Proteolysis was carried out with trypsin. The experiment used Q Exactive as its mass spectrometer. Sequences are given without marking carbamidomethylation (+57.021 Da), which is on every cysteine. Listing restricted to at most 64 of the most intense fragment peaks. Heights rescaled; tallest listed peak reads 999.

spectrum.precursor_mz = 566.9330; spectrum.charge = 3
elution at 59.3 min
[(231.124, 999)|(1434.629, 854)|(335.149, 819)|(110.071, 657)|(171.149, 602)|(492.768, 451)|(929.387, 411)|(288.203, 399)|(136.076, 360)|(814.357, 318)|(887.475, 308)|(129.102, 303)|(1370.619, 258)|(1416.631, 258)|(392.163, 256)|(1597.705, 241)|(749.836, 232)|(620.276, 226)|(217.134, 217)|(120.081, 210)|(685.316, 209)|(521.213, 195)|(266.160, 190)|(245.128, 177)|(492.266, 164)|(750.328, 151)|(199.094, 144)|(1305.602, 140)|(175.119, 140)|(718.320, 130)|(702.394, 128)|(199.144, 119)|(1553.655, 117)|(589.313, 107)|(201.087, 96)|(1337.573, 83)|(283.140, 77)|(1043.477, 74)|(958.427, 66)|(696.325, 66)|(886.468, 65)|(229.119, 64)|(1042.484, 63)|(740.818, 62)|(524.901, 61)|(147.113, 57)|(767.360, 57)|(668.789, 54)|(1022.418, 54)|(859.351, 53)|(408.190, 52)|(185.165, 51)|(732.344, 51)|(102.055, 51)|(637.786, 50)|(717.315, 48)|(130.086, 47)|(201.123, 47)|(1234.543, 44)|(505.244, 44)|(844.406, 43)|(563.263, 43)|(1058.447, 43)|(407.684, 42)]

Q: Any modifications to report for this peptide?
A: Yes. The peptide carries the following: oxidation on M5 and deamidation on N7.

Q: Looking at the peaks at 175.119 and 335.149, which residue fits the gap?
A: A gap of 160.030 fits cysteine (C) with carbamidomethylation, residue mass 160.031.

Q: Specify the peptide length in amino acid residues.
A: The peptide is 14 residues long.

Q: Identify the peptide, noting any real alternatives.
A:
1) KHPFM(+15.99)IN(+0.98)GHVADCR	0.98

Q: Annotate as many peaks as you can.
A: 110.071: imm H, 120.081: imm F, 175.119: y1, 266.160: b2, 335.149: y2, 392.163: int PFM(+15.99), 407.684: y7++, 492.266: b4-H2O, 505.244: int PFM(+15.99)I, 521.213: y4, 620.276: y5, 668.789: y11++, 685.316: y12-CH4SO++, 717.315: y12++, 814.357: y7, 929.387: y8, 1553.655: y13-NH3

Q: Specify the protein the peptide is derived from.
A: MIP05510p (CG12973, Q9VP43), residues 611 to 624.

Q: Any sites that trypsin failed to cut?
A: 1, after K1.

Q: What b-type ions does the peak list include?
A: b2.

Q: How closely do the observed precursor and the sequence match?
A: Calculation gives m/z 566.9328, hence an error of +0.3 ppm.